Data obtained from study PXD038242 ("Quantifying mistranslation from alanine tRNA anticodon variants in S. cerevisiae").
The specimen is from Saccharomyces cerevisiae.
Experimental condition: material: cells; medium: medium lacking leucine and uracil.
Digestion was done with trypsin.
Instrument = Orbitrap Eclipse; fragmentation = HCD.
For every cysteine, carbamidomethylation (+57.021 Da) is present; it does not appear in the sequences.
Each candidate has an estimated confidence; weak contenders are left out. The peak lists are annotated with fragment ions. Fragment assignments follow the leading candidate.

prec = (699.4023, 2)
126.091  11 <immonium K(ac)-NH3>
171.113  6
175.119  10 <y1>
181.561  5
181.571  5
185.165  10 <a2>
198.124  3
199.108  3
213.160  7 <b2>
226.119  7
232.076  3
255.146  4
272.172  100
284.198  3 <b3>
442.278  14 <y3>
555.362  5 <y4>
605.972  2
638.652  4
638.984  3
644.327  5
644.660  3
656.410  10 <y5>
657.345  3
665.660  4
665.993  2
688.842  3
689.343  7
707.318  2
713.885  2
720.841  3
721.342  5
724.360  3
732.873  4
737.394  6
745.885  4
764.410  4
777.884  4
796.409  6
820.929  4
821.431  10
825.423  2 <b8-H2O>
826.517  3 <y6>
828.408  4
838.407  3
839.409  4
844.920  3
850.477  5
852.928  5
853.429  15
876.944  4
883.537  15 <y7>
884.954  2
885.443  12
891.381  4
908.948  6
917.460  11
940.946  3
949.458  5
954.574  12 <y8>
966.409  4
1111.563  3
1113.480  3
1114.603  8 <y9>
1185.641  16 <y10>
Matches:
1. VIACAGK(+42.01)TLPK(+42.01)R | high
Modifications: acetylation on K7 and acetylation on K11 | Calculated mass: 1396.7861 Da | Intensity explained: 28% | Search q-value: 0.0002 | Protein match: Vacuolar cation-transporting ATPase YPK9 (YPK9, Q12697) | Organism: Saccharomyces cerevisiae | Observed mass: 1396.790 Da